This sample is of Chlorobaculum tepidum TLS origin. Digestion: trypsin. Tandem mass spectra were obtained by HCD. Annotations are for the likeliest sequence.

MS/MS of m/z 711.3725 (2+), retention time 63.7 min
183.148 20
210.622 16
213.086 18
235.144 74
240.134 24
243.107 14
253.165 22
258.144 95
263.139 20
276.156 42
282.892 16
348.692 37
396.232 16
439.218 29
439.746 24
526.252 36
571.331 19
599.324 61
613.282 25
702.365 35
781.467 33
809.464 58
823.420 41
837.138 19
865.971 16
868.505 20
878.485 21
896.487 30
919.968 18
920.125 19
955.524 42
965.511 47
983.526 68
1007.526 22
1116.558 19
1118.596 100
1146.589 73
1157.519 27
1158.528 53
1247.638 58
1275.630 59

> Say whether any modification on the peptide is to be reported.
No reportable modification.

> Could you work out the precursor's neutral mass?
Take the m/z, subtract 1.00728, multiply what remains by 2, and you get 1420.730 Da.

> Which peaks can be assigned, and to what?
y2+ 276.16
y3+ 439.22
y4+ 526.25
y5+ 613.28
y7+ 823.42
b5+ 599.32
b6++ 348.69
b7+ 809.46
b8+ 896.49
b9+ 983.53
b10+ 1146.59
b11+ 1275.63
y2-H2O+ 258.14
b2-NH3+ 253.17
b7-H2O++ 396.23
b8-H2O+ 878.49
b8-H2O++ 439.75
b9-H2O+ 965.51
a5+ 571.33
a7+ 781.47
a8+ 868.51
a10+ 1118.60
a11+ 1247.64
parent-H2O++ 702.37

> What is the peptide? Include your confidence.
IRNNTPLSSYEK
Probability: 0.99

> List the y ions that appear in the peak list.
y2, y3, y4, y5 and y7.

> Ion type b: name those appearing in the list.
b5, b6, b7, b8, b9, b10 and b11.

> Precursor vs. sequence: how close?
-0.4 ppm, based on a calculated m/z of 711.3728.

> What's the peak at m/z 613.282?
m/z 613.282 is labelled y5+, which refers to the last 5 residues (SSYEK), charge 1+.